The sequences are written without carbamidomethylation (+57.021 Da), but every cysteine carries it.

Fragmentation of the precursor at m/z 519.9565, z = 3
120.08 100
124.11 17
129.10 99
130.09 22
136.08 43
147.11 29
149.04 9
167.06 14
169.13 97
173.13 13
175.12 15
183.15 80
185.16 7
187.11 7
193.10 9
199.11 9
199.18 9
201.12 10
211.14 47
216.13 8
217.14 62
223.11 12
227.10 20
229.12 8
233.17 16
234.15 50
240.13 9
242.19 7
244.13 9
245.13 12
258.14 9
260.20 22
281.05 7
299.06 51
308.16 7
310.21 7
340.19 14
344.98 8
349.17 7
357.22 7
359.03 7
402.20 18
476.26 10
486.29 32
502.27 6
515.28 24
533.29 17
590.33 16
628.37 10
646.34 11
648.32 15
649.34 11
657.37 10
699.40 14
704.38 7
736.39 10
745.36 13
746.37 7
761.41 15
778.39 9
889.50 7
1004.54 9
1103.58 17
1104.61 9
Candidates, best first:
  IMPIVDKIDALDSK (99%)
Elemental formula: C69H120N16O22S | Theoretical neutral mass: 1556.8484 Da | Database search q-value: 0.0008 | Observed mass: 1556.848 Da
Fragment ions:
120.08 100 n/a
124.11 17 n/a
129.10 99 y1-H2O
130.09 22 y1-NH3
136.08 43 n/a
147.11 29 y1
149.04 9 n/a
167.06 14 n/a
169.13 97 n/a
173.13 13 n/a
175.12 15 n/a
183.15 80 n/a
185.16 7 n/a
187.11 7 n/a
193.10 9 n/a
199.11 9 n/a
199.18 9 n/a
201.12 10 n/a
211.14 47 n/a
216.13 8 y2-H2O
217.14 62 a2
223.11 12 n/a
227.10 20 n/a
229.12 8 n/a
233.17 16 n/a
234.15 50 y2
240.13 9 n/a
242.19 7 n/a
244.13 9 n/a
245.13 12 b2
258.14 9 y5-H2O 2+
260.20 22 n/a
281.05 7 n/a
299.06 51 n/a
308.16 7 n/a
310.21 7 int. PIV
340.19 14 n/a
344.98 8 n/a
349.17 7 y3
357.22 7 int. DKI
359.03 7 n/a
402.20 18 n/a
476.26 10 n/a
486.29 32 n/a
502.27 6 n/a
515.28 24 y5-H2O
533.29 17 y5
590.33 16 n/a
628.37 10 n/a
646.34 11 n/a
648.32 15 y6
649.34 11 n/a
657.37 10 y12 2+
699.40 14 n/a
704.38 7 n/a
736.39 10 n/a
745.36 13 n/a
746.37 7 n/a
761.41 15 y7
778.39 9 n/a
889.50 7 y8
1004.54 9 y9
1103.58 17 y10
1104.61 9 n/a

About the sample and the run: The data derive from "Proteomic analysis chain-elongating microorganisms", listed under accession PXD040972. Recorded for this sample: organism: Clostridium kluyveri-dominated enrichment culture; material: cell pellet; medium: mineral medium. enzyme=trypsin. Recorded with HCD fragmentation (instrument: Q Exactive).